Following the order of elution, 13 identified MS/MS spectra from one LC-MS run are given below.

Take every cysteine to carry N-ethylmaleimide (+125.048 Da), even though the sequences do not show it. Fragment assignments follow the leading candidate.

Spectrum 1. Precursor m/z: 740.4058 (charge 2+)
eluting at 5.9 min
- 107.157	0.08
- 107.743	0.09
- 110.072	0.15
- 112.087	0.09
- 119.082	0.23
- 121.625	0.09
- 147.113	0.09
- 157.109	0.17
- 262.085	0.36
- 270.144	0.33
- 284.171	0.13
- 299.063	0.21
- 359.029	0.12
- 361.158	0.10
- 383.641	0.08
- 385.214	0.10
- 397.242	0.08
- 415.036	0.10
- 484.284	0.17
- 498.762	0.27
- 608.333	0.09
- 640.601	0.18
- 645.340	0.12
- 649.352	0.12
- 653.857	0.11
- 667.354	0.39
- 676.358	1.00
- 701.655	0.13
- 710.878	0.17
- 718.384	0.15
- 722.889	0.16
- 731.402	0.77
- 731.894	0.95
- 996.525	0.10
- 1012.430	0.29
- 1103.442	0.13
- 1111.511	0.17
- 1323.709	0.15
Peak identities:
110.072 → Imm-H
112.087 → Imm-R-NH3
147.113 → y1
284.171 → y2
385.214 → y3
484.284 → y4
498.762 → b9 2+
667.354 → b12 2+
731.402 → parent-H2O 2+
731.894 → parent-NH3 2+
996.525 → b9
1323.709 → y12
Peptide call: RPTVRPSSDVTHK
Probability correct: 0.90
Elemental formula: C62H106N22O20 | Theoretical neutral mass: 1478.7954 Da

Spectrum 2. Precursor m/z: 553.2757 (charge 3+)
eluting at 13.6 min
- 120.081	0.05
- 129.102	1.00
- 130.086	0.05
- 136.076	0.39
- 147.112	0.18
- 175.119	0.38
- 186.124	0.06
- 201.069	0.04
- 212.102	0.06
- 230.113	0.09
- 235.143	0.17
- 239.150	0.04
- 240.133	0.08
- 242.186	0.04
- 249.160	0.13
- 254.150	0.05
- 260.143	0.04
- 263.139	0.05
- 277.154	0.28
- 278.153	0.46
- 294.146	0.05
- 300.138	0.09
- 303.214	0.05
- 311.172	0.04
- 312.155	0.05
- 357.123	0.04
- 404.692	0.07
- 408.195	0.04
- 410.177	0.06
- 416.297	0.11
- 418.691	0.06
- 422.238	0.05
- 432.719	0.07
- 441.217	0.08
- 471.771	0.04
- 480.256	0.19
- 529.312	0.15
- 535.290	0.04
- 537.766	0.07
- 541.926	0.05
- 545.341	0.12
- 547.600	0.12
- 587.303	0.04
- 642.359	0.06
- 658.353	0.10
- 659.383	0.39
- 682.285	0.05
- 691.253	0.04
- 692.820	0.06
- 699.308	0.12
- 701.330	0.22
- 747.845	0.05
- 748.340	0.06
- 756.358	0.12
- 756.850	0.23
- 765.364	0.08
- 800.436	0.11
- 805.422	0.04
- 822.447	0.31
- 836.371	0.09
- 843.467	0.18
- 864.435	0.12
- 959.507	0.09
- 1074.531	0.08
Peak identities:
120.081 → b2-H2O 2+
136.076 → Imm-Y
175.119 → y1
239.150 → b2-H2O
240.133 → b2-NH3
242.186 → internal IK
303.214 → y2
357.123 → internal QC
410.177 → b6-NH3 2+
416.297 → y3
418.691 → b6 2+
480.256 → y7 2+
537.766 → y8 2+
545.341 → y4
547.600 → parent-NH3 3+
587.303 → y9 2+
642.359 → y5-NH3
659.383 → y5
682.285 → b5-NH3
692.820 → y10-NH3 2+
699.308 → b5
701.330 → y10 2+
756.358 → y11-H2O 2+
756.850 → y11-NH3 2+
765.364 → y11 2+
805.422 → y6-NH3
822.447 → y6
836.371 → b6
959.507 → y7
1074.531 → y8
Peptide call: KQCVDHYNEIKR
Probability correct: 0.99
Elemental formula: C71H112N22O22S | Theoretical neutral mass: 1656.8042 Da

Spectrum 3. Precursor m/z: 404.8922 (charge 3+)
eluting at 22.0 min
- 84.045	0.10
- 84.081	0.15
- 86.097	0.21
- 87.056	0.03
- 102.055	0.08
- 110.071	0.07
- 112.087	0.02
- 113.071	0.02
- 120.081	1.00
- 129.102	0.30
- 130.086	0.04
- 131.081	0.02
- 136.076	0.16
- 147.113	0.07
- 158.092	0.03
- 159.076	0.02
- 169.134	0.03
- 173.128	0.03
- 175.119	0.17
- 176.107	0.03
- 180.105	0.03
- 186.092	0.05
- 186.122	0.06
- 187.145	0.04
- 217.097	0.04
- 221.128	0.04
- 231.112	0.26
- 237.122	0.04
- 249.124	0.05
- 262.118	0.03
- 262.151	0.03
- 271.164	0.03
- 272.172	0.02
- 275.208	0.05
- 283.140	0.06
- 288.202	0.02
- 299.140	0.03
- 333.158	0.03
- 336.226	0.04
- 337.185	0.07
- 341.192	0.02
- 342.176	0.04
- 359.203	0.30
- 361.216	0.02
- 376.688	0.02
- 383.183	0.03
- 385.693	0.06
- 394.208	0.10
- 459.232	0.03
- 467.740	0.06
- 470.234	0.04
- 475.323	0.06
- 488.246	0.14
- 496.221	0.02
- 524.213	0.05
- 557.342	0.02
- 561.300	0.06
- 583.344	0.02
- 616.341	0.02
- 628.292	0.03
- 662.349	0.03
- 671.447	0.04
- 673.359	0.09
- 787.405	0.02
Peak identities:
84.081 → Imm-K-NH3
87.056 → a2
129.102 → y1-H2O
130.086 → y1-NH3
136.076 → Imm-Y
147.113 → y1
275.208 → y2
336.226 → y6 2+
475.323 → y4
524.213 → b5-H2O
671.447 → y6
Peptide call: GGTYYPVTVKK
Probability correct: 0.90
Elemental formula: C57H89N13O16 | Theoretical neutral mass: 1211.6550 Da
Likely co-fragmented peptide: EFFNGKEPSR (3+, m/z 404.20): y1 175.119, y2 262.151, y3 359.203, y4 488.246, y5 616.341, y6 673.359, y7 787.405

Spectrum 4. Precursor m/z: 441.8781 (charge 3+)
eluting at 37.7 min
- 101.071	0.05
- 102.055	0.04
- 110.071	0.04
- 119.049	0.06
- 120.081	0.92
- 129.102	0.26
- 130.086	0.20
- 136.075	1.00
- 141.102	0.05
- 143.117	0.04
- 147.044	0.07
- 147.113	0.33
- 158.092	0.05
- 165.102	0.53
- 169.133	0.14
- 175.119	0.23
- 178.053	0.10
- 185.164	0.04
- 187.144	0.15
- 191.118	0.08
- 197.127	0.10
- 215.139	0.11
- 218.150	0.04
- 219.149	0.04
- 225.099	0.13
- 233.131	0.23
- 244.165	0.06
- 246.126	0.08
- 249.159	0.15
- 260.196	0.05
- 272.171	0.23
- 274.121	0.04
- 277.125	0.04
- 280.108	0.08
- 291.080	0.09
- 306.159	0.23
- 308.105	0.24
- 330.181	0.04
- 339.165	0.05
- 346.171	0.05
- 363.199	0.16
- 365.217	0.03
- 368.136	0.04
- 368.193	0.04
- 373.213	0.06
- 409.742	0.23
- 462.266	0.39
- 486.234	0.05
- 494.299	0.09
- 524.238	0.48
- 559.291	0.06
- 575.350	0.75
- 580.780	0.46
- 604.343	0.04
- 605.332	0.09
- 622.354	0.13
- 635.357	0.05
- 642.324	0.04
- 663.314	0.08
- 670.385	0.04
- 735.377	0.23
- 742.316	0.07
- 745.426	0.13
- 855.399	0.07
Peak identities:
102.055 → Imm-E
136.075 → Imm-Y
158.092 → y1-NH3
175.119 → y1
249.159 → a2
306.159 → y2
524.238 → y7 2+
580.780 → y8 2+
663.314 → y5
Peptide call: YLCRVEEMR
Probability correct: 0.99
Elemental formula: C56H90N16O17S2 | Theoretical neutral mass: 1322.6111 Da

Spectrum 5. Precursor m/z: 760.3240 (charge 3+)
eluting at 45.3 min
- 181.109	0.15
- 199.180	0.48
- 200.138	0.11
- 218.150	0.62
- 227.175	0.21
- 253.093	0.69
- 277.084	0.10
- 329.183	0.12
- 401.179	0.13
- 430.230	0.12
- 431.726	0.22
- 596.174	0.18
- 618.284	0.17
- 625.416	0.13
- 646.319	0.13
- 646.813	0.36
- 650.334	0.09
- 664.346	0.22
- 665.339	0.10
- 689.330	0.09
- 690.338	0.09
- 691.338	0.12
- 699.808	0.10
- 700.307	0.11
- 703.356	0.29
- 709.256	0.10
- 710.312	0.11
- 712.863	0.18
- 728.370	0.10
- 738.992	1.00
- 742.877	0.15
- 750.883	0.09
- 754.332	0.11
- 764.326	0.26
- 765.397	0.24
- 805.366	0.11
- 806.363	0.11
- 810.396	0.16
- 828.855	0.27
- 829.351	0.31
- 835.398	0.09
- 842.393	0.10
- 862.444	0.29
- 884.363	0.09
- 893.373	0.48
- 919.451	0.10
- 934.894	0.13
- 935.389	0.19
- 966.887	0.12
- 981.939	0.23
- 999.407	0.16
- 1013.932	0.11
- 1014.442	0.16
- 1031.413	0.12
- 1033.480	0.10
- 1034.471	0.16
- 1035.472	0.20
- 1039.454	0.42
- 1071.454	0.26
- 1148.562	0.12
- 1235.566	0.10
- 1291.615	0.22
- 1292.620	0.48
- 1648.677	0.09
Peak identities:
200.138 → y2-H2O
218.150 → y2
253.093 → b2
329.183 → y3-H2O
430.230 → y4-CH4SO
596.174 → b4
618.284 → b9 2+
699.808 → b10 2+
700.307 → b10 2+ M+1
709.256 → b5
738.992 → parent-CH4SO 3+
754.332 → parent-H2O 3+
764.326 → b11 2+
810.396 → y13-CH4SO 2+
828.855 → b12 2+
829.351 → b12 2+ M+1
842.393 → y13 2+
884.363 → b13-H2O 2+
893.373 → b13 2+
966.887 → b14 2+
981.939 → y15-CH4SO 2+
1013.932 → y15 2+
1014.442 → y15 2+ M+1
1031.413 → b15 2+
1039.454 → y16-CH4SO 2+
1071.454 → y16 2+
1235.566 → b9
Peptide call: HDCDLLREQYEEEM(+15.99)EAK
Probability correct: 0.99
Elemental formula: C94H143N25O37S2 | Theoretical neutral mass: 2277.9518 Da

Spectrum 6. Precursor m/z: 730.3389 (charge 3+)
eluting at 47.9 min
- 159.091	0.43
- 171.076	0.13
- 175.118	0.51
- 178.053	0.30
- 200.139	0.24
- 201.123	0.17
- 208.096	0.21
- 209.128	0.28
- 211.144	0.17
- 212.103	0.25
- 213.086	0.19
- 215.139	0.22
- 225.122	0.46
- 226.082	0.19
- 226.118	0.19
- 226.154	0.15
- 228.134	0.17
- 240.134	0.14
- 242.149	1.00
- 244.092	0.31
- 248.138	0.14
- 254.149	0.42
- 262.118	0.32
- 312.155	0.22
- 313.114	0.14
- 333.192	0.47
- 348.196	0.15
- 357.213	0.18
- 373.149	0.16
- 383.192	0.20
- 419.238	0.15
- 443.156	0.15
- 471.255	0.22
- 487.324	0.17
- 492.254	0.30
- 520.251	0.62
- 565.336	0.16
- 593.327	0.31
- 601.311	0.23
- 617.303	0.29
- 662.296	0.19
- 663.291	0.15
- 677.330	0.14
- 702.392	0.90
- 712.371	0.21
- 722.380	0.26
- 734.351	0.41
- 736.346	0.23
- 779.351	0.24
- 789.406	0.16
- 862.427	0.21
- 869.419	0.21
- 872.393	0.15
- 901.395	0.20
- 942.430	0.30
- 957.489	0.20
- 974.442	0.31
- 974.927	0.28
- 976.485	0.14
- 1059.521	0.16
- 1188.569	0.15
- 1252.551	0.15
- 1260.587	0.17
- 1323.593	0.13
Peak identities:
159.091 → Imm-W
225.122 → b2-NH3
242.149 → b2
333.192 → y2
662.296 → y11 2+
677.330 → y5
734.351 → y6
779.351 → y13 2+
862.427 → y7
942.430 → y16-CH4SO 2+
974.442 → y16 2+
976.485 → y8
1059.521 → y9-CH4SO
1188.569 → y10-CH4SO
1252.551 → y10
1323.593 → y11
Peptide call: IQFNESFAEM(+15.99)NKGTNEWK
Probability correct: 0.99
Elemental formula: C96H141N25O32S | Theoretical neutral mass: 2187.9895 Da

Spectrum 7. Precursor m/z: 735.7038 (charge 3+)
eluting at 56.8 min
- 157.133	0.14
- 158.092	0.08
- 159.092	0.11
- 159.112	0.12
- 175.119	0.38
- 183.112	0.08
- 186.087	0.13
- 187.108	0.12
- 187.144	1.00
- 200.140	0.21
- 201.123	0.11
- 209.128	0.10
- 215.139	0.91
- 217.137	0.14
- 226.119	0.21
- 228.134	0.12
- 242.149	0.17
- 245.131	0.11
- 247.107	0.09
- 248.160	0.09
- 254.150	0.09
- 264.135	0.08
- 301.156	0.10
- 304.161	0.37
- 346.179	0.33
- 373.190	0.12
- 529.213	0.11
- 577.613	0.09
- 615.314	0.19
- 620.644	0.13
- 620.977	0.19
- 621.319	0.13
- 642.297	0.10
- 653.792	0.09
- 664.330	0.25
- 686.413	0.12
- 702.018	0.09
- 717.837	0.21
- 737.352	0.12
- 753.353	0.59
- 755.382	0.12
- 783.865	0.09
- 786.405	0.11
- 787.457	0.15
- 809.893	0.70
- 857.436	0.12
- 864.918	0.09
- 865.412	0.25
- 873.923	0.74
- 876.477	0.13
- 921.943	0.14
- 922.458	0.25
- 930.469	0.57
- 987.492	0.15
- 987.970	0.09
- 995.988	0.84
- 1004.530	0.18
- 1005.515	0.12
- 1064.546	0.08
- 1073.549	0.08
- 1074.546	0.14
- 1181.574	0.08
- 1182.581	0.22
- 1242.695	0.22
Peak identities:
158.092 → y1-NH3
175.119 → y1
187.144 → a2
200.140 → internal AK
215.139 → b2
217.137 → internal LM-CO
242.149 → internal LQ
245.131 → internal LM
304.161 → y2
346.179 → b3
373.190 → internal MLQ
620.644 → y15 3+
620.977 → y15 3+ M+1
653.792 → y10 2+
664.330 → y16 3+
702.018 → y17 3+
717.837 → y11 2+
753.353 → y12 2+
809.893 → y13 2+
864.918 → y14-H2O 2+
865.412 → y14-NH3 2+
873.923 → y14 2+
930.469 → y15 2+
995.988 → y16 2+
Peptide call: TLMLQIAKQEMEREAEER
Probability correct: 0.99
Elemental formula: C91H157N27O32S2 | Theoretical neutral mass: 2204.0929 Da

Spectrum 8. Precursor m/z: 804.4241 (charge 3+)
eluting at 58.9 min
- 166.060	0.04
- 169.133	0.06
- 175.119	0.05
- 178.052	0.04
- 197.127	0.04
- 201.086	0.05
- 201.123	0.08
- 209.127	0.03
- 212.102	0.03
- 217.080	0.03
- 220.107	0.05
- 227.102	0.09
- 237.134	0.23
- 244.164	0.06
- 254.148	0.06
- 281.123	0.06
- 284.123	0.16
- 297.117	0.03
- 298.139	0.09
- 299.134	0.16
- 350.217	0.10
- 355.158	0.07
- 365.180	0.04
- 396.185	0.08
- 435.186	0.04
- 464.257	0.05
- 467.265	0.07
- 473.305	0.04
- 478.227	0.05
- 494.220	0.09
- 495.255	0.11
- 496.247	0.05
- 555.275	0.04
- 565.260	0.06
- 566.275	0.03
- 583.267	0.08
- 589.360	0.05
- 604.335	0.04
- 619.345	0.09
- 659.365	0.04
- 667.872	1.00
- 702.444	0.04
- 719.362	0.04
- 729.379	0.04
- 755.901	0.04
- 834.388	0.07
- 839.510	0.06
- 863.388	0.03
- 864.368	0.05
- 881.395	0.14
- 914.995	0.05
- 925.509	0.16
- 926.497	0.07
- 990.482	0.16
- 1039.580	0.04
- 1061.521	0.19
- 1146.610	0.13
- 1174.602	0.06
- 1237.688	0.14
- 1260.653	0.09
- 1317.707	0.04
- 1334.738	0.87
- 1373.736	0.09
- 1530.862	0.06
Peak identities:
169.133 → internal PV-CO
175.119 → y1
197.127 → internal PV
201.086 → internal EA
201.123 → a2
212.102 → internal NP
227.102 → internal PE
254.148 → internal VGP
281.123 → internal PSN-H2O
284.123 → internal GPE
298.139 → internal PEA
299.134 → internal PSN
355.158 → internal GPEA
365.180 → b4-H2O
396.185 → internal PSNP
494.220 → b5-H2O
495.255 → internal PSNPV
555.275 → a6
565.260 → b6-H2O
583.267 → b6
589.360 → y5
619.345 → y11 2+
659.365 → y12-NH3 2+
667.872 → y12 2+
702.444 → y6
839.510 → y7
863.388 → b9-H2O
864.368 → b9-NH3
881.395 → b9
914.995 → y17 2+
1039.580 → y9
1237.688 → y11
1317.707 → y12-NH3
1334.738 → y12
1530.862 → y14
Peptide call: EVGPEAPSNPVPPTAEHLSLTIR
Probability correct: 0.90
Elemental formula: C106H171N29O35 | Theoretical neutral mass: 2410.2492 Da

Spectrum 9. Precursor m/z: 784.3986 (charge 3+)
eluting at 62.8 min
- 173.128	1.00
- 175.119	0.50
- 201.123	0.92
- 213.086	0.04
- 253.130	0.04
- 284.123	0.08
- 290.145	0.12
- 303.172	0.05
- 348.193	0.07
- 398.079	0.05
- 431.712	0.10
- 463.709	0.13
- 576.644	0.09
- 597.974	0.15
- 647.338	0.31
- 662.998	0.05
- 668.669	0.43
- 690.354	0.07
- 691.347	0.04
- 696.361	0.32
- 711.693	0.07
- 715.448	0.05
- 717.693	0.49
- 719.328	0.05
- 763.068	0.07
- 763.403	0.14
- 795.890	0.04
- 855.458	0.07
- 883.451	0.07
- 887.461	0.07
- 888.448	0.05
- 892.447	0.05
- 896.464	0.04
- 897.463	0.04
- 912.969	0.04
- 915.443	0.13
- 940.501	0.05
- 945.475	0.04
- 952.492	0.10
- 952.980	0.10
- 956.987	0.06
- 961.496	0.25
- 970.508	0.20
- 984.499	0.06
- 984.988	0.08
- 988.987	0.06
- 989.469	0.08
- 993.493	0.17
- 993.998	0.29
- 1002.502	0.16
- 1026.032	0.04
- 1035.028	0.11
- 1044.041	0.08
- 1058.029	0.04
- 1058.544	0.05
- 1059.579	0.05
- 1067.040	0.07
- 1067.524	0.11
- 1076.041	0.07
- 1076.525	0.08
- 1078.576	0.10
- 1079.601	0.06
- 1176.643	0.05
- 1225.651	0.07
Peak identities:
173.128 → a2
175.119 → y1
201.123 → b2
213.086 → internal PD
284.123 → internal PDA
290.145 → y2
348.193 → b3
431.712 → y7-CH4SO 2+
463.709 → y7 2+
668.669 → y17 3+
717.693 → y18 3+
763.068 → parent-CH4SO 3+
763.403 → parent-CH4SO 3+ M+1
795.890 → y13-NH3 2+
887.461 → y15-H2O 2+
896.464 → y15 2+
945.475 → y16-NH3 2+
970.508 → y17-CH4SO 2+
993.493 → y17-H2O 2+
993.998 → y17-NH3 2+
1002.502 → y17 2+
1044.041 → y18-CH4SO 2+
1067.040 → y18-H2O 2+
1067.524 → y18-NH3 2+
1076.041 → y18 2+
Peptide call: TVFPDAIIIRPSDM(+15.99)FGREDR
Probability correct: 0.90
Elemental formula: C103H163N29O32S | Theoretical neutral mass: 2350.1740 Da

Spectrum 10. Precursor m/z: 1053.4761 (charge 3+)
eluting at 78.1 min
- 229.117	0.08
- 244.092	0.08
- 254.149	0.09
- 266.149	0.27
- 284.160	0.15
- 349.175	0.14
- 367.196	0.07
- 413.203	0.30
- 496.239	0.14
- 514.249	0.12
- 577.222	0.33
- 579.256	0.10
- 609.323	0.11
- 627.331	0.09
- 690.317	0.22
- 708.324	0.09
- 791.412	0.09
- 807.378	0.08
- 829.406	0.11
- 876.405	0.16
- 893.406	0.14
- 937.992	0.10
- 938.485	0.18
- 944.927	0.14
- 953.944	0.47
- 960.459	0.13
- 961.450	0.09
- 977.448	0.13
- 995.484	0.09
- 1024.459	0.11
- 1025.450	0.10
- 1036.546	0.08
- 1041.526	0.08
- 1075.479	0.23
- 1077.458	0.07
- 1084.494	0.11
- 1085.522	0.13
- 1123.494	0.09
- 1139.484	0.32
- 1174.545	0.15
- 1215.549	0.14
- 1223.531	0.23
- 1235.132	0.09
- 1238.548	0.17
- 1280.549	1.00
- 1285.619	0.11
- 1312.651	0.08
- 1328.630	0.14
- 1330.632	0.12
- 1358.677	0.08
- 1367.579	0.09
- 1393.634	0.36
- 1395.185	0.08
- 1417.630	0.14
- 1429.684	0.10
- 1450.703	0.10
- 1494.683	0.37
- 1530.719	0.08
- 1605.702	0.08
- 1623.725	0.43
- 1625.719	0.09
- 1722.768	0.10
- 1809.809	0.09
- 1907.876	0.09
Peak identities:
579.256 → y4
876.405 → y7-NH3
893.406 → y7
960.459 → y8-CH4SO
1024.459 → y8
1075.479 → y9-CH4SO
1084.494 → b9
1139.484 → y9
1174.545 → y10-CH4SO
1215.549 → b10
1238.548 → y10
1328.630 → b11
1367.579 → y11
1417.630 → y12-CH4SO
1429.684 → b12
1530.719 → b13
Peptide call: LKEAQNTCAMLTTFNEVDMSNIQEM(+15.99)R
Probability correct: 0.90
Elemental formula: C130H212N36O47S4 | Theoretical neutral mass: 3157.4188 Da

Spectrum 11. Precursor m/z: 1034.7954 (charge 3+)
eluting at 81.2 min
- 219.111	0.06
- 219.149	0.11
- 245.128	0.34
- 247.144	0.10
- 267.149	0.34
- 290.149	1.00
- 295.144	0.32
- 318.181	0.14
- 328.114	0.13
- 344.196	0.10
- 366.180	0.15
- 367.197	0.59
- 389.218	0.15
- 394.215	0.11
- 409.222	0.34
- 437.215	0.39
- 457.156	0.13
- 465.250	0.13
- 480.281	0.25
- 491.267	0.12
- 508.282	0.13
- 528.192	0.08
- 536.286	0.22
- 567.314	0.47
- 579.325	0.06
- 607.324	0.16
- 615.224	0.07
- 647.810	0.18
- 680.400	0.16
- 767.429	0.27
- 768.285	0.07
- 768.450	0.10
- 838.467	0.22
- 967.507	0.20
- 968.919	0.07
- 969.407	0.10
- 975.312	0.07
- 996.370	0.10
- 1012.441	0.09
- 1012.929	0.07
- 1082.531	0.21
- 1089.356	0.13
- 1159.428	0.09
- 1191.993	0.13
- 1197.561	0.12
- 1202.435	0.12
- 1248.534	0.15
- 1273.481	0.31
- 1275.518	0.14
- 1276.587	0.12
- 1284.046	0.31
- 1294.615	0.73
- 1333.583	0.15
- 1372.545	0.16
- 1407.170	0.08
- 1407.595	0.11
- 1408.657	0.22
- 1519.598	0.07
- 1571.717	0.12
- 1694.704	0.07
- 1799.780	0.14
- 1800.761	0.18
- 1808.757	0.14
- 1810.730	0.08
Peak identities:
219.111 → internal AF
219.149 → internal FV-CO
247.144 → internal FV
267.149 → internal FF-CO
290.149 → b3
295.144 → internal FF
318.181 → internal FVA
328.114 → internal PDD
366.180 → internal AFF
367.197 → y3
394.215 → internal FFV
409.222 → a4
437.215 → b4
457.156 → internal PDDE
465.250 → internal AFFV
480.281 → y4
528.192 → internal PDDEA
536.286 → b5
567.314 → y5
579.325 → a6
607.324 → b6
615.224 → internal PDDEAS
647.810 → y12 2+
680.400 → y6
767.429 → y7
838.467 → y8
967.507 → y9
968.919 → y16 2+
1012.441 → y17 2+
1082.531 → y10
1191.993 → y20 2+
1197.561 → y11
1248.534 → y21 2+
1284.046 → y22 2+
1294.615 → y12
1333.583 → y23 2+
1408.657 → y13
1571.717 → y14
1694.704 → b14
1799.780 → y15
1808.757 → b15
Peptide call: AAFFVALDEDSHCYNPDDEASLSLYGK
Probability correct: 0.99
Elemental formula: C138H196N32O48S | Theoretical neutral mass: 3101.3600 Da

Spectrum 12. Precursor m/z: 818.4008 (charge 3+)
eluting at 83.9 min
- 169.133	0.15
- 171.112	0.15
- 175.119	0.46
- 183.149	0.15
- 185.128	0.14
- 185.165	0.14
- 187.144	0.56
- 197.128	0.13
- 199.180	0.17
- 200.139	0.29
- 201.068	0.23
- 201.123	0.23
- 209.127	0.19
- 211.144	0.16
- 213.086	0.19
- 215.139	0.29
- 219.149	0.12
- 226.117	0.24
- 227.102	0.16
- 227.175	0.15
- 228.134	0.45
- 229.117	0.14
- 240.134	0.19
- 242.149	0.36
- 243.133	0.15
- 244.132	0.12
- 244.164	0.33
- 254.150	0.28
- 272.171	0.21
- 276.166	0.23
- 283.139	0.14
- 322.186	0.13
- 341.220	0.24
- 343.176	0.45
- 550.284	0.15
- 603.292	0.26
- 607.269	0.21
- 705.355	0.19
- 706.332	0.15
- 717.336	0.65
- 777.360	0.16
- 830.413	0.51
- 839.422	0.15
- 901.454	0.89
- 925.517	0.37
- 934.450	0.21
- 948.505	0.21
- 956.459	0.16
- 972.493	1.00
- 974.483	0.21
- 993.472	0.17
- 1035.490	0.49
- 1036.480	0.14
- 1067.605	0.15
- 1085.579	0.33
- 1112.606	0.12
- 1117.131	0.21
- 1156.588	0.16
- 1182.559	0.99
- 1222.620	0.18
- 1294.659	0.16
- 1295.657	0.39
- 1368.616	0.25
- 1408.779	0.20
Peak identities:
175.119 → y1
226.117 → b2-H2O
227.102 → b2-NH3
244.132 → b2
283.139 → internal PGQ
603.292 → y4
717.336 → y5
830.413 → y6
839.422 → b8
901.454 → y7
972.493 → y8
1085.579 → y9
1368.616 → b12
Peptide call: DKAPGQLECETAIAALNSCLR
Probability correct: 0.90
Elemental formula: C103H169N29O36S2 | Theoretical neutral mass: 2452.1726 Da

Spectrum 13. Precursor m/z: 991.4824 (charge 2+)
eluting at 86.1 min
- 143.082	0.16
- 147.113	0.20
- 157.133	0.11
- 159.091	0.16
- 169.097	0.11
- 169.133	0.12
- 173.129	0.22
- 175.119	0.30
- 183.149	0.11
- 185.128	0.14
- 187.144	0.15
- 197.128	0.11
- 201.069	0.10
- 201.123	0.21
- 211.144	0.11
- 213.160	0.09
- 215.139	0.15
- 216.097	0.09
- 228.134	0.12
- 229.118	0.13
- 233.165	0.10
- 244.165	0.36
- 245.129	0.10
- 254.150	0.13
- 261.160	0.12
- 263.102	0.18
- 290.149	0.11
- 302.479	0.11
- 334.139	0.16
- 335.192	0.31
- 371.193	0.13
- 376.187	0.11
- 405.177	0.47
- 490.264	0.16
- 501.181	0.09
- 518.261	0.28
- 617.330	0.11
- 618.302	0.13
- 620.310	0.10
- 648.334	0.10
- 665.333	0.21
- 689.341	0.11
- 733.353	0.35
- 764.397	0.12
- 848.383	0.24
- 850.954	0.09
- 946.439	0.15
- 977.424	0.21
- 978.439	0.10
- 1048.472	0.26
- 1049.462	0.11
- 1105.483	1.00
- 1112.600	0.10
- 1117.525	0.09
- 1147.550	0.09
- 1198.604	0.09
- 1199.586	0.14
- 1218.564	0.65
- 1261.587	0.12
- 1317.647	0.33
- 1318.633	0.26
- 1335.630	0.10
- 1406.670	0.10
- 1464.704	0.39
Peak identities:
143.082 → b2
147.113 → y1
173.129 → internal IS-CO
201.123 → internal IS
213.160 → internal VL
229.118 → internal DI
233.165 → internal IF-CO
261.160 → internal IF
263.102 → internal FD
290.149 → b3
334.139 → internal AFD
335.192 → y3
371.193 → internal LGAE
376.187 → internal FDI
405.177 → b4
490.264 → a5
518.261 → b5
665.333 → b6
733.353 → y6
764.397 → b7
848.383 → y7
977.424 → y8
1105.483 → y10
1218.564 → y11
1317.647 → y12
1464.704 → y13
Peptide call: AAFDIFVLGAEDGCISTK
Probability correct: 0.99
Elemental formula: C89H136N20O29S | Theoretical neutral mass: 1980.9503 Da

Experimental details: The sample material stems from Rattus norvegicus. The sample: material: cardiac mitochondria; treatment: ex vivo ischemia-reperfusion; medium: hyperglycemic Krebs-Henseleit buffer. The enzyme used for digestion was trypsin. Mass spectrometer: Q Exactive HF.